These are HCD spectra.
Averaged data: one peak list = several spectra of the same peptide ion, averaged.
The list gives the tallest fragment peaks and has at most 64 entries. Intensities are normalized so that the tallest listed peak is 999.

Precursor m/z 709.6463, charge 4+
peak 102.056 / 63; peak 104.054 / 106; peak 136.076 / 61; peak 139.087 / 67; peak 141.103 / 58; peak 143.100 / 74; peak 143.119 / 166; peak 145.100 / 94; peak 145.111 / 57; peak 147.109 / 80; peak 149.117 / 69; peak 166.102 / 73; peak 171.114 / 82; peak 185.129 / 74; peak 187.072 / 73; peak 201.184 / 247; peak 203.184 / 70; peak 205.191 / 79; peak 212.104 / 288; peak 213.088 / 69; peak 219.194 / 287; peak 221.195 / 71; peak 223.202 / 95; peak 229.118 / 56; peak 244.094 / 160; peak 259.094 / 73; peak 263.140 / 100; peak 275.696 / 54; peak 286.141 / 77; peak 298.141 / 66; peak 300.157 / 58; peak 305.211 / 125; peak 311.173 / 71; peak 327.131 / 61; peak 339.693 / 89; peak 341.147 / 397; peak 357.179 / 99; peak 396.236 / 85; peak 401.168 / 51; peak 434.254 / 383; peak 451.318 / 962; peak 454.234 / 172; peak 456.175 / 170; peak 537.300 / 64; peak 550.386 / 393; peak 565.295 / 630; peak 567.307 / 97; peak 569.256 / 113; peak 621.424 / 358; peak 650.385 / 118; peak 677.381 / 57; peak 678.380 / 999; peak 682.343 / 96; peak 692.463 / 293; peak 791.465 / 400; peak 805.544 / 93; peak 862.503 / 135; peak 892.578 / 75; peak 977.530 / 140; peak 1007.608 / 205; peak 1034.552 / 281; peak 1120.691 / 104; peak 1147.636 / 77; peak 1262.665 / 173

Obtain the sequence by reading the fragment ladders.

The uncharged mass of the precursor at m/z 709.6463 (4+) is 2834.556 Da.

y series from the C-terminal end, starting value H2O + H+ (19.018):
y1 451.318: +432.300 = K(+304.21)
y2 550.386: +99.068 = V
y3 621.424: +71.038 = A
y4 692.463: +71.039 = A
y5 805.544: +113.081 = L/I
y6 892.578: +87.034 = S
y7 1007.608: +115.030 = a gap consistent with D
y8 1120.691: +113.083 = L/I
From the last y ion up to MH+: 1714.87 = an unassigned stretch

b ladder (N-terminus first), start = proton (1.007):
b1 434.254: +433.247 = E with the terminal +304.21
b2 565.295: +131.041 = M
b3 678.380: +113.085 = L/I
b4 791.465: +113.085 = L/I
b5 862.503: +71.038 = A
b6 977.530: +115.027 = D
b7 1034.552: +57.022 = G
b8 1147.636: +113.084 = L/I
b9 1262.665: +115.029 = D

Given the precursor mass, the b ion at 1262.665 and the y ion at 1120.691 break bonds that are 453.21 apart: an unassigned stretch

Partial sequence: (+304.21)-EMLLADGLD<453.21>L<115.030>SLAAVK(+304.21). I and L are not distinguished.

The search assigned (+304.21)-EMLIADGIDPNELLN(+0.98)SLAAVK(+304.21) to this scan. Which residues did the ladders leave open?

Gap 453.21 -> PNEL (453.222)
Gap 115.030 -> N(+0.98) (115.027)
Calculated mass 2834.556 Da; observed 2834.556 Da.

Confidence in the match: firm, 98%
Explained peaks: {"451.32": "y1", "550.39": "y2", "275.70": "y2 2+", "621.42": "y3", "692.46": "y4", "805.54": "y5", "892.58": "y6", "1007.61": "y7", "1120.69": "y8", "434.25": "b1", "565.30": "b2", "678.38": "b3", "791.47": "b4", "862.50": "b5", "977.53": "b6", "1034.55": "b7", "1147.64": "b8", "1262.67": "b9", "537.30": "a2", "650.39": "a3", "143.12": "internal GI-CO", "171.11": "internal GI", "185.13": "internal IA", "187.07": "internal AD", "212.10": "internal PN", "213.09": "internal DP", "229.12": "internal ID", "244.09": "internal NE", "286.14": "internal DGI", "300.16": "internal IAD", "327.13": "internal DPN", "341.15": "internal PNE", "357.18": "internal NEL", "401.17": "internal DGID", "454.23": "internal PNEL", "456.18": "internal DPNE", "567.31": "internal PNELL", "682.34": "internal PNELLN(+0.98)", "102.06": "imm. E", "104.05": "imm. M", "305.21": "cleaved tag"}